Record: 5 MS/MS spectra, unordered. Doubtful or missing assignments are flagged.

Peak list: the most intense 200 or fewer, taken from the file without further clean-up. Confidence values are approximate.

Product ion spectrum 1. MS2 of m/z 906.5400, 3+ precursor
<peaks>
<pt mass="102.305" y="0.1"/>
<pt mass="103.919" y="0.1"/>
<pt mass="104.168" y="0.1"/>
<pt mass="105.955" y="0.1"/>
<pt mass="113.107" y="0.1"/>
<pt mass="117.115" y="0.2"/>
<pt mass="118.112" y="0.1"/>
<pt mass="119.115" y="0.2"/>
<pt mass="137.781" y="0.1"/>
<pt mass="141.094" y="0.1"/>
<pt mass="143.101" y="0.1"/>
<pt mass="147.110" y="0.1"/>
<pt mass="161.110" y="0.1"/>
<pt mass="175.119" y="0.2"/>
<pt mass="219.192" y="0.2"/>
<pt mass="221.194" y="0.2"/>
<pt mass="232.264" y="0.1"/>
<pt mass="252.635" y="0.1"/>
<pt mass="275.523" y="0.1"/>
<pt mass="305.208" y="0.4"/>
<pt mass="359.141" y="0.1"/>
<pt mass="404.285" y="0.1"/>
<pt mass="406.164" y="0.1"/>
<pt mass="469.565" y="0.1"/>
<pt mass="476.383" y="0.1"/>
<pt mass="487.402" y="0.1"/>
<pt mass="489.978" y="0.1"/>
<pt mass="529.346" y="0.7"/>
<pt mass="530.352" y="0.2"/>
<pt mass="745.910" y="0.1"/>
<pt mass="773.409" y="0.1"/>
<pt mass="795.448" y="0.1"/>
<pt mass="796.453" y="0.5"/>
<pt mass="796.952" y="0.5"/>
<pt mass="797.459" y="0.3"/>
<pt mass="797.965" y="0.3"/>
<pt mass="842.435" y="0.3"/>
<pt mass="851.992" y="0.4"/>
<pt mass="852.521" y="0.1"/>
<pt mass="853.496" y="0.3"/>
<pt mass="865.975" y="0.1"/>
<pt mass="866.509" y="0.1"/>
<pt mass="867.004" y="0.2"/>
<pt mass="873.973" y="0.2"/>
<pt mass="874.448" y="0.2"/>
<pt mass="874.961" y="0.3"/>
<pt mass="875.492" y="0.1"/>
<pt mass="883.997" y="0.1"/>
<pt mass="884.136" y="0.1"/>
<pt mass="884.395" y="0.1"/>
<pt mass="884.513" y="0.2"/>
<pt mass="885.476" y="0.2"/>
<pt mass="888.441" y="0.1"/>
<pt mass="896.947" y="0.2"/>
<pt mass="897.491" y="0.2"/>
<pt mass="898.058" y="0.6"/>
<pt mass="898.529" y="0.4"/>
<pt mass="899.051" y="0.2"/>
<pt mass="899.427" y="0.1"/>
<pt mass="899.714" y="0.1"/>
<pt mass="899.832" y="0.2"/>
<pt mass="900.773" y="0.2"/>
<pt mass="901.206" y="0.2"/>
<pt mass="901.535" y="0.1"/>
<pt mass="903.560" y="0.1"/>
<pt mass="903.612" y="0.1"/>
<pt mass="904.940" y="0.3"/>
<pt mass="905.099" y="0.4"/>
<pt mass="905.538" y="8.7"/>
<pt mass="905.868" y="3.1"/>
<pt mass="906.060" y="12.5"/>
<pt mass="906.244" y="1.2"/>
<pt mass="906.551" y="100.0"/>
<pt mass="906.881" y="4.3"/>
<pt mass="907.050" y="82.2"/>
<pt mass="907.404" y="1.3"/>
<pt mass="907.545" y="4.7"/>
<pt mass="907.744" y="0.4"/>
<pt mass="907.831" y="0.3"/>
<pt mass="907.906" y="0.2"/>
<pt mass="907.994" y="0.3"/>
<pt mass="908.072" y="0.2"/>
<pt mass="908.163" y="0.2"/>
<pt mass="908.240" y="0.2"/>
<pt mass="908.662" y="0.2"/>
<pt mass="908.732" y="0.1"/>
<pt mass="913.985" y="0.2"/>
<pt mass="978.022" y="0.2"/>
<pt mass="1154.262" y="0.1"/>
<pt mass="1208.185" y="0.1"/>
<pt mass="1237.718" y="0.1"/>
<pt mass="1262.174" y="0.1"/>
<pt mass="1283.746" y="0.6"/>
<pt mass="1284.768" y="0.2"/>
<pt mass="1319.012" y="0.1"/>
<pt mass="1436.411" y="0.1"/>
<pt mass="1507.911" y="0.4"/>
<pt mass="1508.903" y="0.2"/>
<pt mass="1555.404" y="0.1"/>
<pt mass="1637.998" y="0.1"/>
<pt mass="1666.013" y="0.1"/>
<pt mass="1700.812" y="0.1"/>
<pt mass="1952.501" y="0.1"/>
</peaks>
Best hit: unknown

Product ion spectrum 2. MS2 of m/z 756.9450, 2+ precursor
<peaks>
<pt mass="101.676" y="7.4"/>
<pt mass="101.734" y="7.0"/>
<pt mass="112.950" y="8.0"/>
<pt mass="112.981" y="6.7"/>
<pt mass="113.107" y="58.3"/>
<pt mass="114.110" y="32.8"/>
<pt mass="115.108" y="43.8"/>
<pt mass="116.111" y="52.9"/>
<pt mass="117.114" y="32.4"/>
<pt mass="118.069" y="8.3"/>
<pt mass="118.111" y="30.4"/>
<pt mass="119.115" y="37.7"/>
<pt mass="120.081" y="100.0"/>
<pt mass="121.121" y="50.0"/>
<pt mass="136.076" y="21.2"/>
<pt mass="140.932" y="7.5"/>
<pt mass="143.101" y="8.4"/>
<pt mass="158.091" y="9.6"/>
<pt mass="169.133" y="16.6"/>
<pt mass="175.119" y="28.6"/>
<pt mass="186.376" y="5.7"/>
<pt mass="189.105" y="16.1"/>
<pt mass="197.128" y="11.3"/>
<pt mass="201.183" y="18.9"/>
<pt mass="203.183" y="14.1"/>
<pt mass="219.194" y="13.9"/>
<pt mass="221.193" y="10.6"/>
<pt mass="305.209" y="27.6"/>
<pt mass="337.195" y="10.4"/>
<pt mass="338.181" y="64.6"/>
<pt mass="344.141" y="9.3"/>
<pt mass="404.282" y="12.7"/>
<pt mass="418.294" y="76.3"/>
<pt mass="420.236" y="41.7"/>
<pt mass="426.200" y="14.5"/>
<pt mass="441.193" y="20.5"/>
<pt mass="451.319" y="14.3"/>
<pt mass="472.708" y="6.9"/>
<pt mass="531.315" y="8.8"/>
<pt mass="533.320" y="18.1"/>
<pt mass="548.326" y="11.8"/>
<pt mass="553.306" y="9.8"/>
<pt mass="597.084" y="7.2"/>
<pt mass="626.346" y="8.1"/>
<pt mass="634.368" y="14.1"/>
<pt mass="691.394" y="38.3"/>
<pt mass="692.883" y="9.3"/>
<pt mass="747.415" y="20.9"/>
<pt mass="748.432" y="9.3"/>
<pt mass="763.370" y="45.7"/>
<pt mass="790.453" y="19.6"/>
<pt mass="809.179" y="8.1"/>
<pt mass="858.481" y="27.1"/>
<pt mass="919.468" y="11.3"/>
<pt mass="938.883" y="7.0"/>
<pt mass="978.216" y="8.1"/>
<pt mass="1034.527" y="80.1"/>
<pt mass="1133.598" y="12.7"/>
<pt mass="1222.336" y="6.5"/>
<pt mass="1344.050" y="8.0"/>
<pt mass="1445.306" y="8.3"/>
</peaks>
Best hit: no confident match

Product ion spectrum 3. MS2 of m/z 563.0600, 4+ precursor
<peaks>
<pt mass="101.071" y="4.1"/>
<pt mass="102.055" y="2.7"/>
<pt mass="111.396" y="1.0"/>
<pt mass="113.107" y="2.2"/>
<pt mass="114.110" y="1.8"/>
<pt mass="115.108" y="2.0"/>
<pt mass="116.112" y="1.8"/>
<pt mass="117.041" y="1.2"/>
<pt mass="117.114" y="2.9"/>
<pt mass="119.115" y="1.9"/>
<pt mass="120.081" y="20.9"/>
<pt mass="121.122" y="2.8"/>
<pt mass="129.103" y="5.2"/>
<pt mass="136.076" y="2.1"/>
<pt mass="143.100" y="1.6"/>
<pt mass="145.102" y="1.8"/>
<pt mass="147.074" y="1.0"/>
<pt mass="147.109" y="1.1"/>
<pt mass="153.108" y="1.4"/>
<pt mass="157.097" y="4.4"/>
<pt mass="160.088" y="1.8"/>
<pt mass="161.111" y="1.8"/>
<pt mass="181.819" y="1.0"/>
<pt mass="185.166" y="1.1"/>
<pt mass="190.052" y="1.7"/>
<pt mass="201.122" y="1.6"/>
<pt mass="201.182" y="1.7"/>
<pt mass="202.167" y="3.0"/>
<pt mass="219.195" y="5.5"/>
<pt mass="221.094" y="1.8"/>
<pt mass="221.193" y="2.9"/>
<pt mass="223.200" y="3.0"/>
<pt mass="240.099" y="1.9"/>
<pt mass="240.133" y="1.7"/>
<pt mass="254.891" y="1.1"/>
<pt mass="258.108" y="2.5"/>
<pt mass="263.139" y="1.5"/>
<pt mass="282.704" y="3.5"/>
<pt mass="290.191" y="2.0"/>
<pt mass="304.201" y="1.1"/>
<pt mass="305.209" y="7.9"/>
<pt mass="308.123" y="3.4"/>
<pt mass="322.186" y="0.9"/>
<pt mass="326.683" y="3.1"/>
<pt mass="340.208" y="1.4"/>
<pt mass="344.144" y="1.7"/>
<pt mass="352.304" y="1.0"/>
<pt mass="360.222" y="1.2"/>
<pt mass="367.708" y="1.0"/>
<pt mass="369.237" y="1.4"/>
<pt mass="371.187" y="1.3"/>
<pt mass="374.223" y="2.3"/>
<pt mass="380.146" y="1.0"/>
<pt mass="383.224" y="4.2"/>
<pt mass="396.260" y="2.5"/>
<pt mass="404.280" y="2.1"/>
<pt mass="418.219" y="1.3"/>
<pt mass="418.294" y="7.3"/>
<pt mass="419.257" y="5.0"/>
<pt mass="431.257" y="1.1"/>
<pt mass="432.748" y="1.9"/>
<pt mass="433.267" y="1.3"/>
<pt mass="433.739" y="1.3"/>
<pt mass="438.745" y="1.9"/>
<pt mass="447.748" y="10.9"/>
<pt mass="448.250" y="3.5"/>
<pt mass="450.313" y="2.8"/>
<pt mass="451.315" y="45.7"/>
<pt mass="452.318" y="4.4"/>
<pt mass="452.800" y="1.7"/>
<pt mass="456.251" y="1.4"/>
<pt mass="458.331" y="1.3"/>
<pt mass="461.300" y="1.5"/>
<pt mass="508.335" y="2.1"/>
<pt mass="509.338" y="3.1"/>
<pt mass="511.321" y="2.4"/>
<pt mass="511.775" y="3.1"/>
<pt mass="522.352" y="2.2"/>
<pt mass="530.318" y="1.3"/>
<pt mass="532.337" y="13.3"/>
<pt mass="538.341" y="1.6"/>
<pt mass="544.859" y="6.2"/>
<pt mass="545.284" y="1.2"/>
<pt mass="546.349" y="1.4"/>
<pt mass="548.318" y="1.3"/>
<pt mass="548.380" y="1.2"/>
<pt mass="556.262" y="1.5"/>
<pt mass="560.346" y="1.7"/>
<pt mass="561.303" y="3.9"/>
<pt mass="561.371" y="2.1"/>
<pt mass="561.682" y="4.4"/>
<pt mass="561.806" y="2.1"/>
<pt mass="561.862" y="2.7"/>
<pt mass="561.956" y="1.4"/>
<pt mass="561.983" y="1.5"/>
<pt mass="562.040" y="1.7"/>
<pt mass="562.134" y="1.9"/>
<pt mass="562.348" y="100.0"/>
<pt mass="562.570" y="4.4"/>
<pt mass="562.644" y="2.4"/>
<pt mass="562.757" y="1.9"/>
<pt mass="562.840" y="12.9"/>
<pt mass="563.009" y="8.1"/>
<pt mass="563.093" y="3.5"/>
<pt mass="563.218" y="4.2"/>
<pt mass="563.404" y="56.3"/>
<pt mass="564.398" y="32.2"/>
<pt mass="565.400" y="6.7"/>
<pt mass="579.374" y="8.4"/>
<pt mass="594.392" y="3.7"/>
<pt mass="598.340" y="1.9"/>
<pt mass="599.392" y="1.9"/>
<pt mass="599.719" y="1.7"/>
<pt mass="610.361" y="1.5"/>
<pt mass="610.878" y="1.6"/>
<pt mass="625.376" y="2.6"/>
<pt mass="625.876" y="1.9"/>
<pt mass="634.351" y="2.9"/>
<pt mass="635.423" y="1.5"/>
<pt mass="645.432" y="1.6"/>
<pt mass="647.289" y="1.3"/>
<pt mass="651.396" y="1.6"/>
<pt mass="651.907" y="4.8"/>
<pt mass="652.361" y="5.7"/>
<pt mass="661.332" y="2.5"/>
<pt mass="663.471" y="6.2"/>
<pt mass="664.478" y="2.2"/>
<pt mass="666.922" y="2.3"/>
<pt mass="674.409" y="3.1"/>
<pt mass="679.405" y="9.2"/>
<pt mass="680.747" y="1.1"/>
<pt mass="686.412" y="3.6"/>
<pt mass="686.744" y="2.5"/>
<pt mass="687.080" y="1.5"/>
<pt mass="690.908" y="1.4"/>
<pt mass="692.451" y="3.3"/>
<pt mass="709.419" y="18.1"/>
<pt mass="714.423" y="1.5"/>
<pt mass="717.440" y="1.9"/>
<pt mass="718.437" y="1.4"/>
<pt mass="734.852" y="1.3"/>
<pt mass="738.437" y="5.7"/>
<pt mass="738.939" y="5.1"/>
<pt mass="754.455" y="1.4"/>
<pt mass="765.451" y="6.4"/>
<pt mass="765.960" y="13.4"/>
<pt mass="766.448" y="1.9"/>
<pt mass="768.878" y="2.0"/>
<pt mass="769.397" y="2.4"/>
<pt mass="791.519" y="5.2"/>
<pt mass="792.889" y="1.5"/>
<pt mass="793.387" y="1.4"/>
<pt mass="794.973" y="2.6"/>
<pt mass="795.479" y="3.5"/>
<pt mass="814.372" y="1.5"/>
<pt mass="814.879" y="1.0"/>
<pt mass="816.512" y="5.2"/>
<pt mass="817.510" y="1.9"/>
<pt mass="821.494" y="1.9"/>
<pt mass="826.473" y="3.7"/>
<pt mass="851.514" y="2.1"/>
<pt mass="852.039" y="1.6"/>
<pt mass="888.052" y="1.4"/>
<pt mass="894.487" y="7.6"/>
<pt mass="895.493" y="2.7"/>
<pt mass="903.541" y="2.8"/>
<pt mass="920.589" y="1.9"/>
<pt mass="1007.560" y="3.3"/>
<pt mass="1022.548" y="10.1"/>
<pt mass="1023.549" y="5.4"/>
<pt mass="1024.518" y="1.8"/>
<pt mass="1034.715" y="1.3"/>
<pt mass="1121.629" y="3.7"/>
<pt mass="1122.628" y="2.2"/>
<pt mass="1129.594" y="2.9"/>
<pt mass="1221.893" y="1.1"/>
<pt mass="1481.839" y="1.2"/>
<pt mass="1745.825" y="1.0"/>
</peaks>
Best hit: (itraq8)-NLFFSTDIDAEIQK(itraq8), probability 98%
Peak identities:
101.071	immonium Q
102.055	immonium E
113.107	reporter ion
114.110	reporter ion
115.108	reporter ion
116.112	reporter ion
117.114	reporter ion
119.115	reporter ion
121.122	reporter ion
290.191	y(2)++
305.209	intact tag
344.144	internal-DID
419.257	b(1)+
451.315	y(1)+
452.318	y(1)+ iso1
532.337	b(2)+
579.374	y(2)+
679.405	b(3)+
692.451	y(3)+
821.494	y(4)+
826.473	b(4)+
1007.560	y(6)+
1129.594	b(7)+

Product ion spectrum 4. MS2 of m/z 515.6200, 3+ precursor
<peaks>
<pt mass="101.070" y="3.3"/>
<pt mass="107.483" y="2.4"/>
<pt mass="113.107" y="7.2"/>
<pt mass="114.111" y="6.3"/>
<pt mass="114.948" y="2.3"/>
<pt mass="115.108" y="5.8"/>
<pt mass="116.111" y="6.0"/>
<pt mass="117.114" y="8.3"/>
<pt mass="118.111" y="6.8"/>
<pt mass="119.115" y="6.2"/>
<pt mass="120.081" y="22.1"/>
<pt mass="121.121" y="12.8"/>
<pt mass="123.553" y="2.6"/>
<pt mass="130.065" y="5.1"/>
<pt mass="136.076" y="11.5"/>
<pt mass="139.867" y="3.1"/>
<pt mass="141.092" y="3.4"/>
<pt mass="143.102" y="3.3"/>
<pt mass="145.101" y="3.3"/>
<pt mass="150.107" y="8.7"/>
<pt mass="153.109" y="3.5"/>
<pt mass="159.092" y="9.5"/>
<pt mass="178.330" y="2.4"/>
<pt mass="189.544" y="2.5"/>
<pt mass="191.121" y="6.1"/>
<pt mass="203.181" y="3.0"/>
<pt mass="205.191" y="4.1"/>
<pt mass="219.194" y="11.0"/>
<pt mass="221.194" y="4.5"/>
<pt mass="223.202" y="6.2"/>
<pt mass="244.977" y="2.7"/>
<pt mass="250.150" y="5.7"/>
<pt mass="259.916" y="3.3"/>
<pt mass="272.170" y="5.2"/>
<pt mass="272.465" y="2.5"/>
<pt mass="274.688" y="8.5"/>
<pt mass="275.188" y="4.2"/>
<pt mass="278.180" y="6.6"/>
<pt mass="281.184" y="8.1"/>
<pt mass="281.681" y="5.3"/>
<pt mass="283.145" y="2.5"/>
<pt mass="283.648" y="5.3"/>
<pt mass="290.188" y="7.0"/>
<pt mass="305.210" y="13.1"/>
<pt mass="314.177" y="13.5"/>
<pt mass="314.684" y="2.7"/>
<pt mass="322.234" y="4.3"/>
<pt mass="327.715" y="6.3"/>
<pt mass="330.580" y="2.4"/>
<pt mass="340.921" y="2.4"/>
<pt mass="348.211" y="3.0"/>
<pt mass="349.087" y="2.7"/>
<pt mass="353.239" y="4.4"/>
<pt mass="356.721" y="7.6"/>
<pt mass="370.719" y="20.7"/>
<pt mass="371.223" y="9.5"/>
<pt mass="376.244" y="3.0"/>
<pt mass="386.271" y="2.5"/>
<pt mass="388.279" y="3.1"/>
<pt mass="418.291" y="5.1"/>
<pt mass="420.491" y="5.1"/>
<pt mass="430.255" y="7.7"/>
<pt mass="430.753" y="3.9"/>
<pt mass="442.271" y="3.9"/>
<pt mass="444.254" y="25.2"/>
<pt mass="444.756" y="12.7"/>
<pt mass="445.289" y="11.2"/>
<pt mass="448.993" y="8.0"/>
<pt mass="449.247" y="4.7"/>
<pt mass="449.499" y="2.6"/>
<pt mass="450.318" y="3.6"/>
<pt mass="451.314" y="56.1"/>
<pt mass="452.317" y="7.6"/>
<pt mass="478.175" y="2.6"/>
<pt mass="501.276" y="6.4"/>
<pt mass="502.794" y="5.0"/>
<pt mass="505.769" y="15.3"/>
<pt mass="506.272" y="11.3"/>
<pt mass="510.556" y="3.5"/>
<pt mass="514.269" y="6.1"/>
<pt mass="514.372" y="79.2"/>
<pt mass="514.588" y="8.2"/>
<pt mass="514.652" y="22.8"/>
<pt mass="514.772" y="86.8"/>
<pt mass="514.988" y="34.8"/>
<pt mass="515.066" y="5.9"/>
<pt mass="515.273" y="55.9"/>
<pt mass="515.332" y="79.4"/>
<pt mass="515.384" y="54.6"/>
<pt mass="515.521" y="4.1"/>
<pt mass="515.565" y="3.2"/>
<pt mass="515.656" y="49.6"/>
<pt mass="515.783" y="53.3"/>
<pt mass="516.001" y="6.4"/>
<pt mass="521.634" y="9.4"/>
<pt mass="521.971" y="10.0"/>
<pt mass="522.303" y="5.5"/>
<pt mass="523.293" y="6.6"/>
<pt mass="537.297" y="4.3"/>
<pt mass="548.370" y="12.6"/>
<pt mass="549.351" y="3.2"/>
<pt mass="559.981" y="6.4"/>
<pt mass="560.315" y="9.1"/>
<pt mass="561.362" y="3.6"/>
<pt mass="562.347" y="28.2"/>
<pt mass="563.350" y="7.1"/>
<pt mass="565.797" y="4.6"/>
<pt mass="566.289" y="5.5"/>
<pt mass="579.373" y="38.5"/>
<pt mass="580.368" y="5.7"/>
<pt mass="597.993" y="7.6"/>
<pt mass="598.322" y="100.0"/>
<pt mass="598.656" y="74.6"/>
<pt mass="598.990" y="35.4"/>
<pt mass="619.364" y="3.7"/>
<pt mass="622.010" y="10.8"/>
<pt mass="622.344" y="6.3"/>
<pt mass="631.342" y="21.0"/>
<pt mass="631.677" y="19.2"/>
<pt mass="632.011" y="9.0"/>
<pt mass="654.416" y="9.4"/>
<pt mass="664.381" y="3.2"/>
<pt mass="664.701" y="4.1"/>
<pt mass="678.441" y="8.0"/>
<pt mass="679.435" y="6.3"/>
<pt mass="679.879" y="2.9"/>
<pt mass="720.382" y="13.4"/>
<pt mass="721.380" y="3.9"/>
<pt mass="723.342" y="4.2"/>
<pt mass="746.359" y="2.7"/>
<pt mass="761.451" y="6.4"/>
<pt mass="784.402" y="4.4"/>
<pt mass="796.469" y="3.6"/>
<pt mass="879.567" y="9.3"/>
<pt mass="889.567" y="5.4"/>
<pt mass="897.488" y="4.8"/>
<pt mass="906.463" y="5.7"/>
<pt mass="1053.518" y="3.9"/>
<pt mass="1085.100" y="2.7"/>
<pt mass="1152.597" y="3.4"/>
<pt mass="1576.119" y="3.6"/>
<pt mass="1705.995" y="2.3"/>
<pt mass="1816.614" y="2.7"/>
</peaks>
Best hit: no reliable match

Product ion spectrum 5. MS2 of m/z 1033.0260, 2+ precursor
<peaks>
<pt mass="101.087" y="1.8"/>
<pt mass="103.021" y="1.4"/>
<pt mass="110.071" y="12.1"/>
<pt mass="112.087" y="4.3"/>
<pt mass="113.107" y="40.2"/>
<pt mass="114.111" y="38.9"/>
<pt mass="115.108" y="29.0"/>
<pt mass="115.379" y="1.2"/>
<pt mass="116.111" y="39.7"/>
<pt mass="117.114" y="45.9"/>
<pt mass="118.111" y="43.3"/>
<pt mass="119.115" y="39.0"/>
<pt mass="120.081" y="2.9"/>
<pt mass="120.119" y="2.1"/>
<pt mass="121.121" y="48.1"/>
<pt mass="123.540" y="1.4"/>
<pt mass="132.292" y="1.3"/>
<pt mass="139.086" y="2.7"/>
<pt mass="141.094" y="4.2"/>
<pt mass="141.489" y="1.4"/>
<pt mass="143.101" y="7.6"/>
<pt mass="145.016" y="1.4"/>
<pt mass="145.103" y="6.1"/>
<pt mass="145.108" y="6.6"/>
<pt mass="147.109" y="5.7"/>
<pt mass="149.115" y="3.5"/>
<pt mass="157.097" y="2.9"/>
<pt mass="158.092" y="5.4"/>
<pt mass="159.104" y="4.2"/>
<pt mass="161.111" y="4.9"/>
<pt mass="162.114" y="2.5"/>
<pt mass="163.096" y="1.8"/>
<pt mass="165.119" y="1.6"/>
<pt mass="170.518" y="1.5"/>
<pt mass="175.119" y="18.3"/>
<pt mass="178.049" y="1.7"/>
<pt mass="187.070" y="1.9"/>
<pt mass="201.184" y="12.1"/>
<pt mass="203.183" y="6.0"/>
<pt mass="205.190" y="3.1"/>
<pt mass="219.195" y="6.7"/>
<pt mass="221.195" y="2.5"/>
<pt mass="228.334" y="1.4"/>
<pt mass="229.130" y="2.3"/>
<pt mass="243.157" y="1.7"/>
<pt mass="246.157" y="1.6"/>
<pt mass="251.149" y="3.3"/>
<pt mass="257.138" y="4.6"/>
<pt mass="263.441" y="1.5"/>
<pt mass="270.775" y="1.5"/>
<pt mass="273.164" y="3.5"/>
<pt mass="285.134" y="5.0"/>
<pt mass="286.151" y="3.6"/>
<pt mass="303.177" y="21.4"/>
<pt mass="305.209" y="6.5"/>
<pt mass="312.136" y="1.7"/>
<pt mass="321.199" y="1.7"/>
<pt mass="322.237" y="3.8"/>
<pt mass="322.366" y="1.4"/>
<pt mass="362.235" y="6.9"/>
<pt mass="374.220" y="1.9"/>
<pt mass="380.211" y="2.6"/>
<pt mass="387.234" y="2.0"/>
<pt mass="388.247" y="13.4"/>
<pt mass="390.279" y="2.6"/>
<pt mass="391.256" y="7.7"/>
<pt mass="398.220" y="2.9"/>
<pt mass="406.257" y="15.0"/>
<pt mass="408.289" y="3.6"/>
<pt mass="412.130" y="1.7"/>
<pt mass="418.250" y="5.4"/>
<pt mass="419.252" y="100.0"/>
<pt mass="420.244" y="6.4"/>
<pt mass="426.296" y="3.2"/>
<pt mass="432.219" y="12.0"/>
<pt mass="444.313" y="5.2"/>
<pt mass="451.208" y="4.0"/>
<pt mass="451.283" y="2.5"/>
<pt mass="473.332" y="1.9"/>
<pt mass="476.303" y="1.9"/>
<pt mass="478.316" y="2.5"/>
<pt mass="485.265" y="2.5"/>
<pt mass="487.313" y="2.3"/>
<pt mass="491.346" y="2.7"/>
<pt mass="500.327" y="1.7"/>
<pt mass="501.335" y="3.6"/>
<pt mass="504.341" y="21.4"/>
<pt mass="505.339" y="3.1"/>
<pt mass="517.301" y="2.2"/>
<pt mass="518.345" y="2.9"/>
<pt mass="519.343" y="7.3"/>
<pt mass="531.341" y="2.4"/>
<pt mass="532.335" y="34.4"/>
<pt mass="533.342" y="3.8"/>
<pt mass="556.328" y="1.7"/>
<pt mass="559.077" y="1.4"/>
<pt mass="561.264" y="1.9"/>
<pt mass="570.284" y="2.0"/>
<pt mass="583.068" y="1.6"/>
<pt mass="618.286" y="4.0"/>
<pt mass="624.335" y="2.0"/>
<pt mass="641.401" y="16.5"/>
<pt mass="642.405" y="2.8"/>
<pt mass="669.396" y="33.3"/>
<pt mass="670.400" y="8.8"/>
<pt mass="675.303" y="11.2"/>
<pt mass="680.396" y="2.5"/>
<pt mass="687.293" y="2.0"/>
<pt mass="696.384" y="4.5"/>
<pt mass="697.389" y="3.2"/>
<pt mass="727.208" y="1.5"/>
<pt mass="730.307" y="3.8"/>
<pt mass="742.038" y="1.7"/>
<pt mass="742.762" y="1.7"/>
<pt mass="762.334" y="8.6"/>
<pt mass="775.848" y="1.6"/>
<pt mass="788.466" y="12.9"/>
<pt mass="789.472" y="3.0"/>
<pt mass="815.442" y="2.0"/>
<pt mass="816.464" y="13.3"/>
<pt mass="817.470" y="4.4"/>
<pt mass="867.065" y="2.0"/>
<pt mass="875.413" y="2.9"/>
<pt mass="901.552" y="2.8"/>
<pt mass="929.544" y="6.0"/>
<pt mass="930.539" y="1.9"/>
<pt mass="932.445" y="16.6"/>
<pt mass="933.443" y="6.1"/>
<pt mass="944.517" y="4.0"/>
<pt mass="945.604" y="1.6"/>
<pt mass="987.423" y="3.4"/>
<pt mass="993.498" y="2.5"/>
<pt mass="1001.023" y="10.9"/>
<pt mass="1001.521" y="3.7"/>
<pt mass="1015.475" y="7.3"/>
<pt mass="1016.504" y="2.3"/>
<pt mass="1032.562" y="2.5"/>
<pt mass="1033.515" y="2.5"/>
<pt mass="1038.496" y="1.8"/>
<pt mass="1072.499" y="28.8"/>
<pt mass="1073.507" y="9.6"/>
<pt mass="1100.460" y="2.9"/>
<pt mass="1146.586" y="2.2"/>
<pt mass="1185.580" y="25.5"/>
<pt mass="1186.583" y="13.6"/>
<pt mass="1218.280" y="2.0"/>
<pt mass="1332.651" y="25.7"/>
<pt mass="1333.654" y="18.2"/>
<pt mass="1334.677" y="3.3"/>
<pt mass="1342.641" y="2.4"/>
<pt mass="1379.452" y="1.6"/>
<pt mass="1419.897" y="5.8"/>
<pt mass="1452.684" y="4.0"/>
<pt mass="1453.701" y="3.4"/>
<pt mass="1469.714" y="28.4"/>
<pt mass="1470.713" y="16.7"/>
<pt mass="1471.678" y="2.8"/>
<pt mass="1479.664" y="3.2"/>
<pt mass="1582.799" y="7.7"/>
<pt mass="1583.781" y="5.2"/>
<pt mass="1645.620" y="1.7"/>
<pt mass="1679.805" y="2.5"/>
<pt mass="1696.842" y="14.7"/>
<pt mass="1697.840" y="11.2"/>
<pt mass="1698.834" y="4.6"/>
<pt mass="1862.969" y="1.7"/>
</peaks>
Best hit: no peptide assigned

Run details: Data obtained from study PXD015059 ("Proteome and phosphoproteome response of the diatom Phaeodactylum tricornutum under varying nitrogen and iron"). The origin of the sample is Phaeodactylum tricornutum. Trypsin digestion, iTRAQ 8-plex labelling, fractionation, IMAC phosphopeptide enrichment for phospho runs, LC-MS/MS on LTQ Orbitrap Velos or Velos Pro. Protease: trypsin. The peptides were measured on LTQ Orbitrap Velos.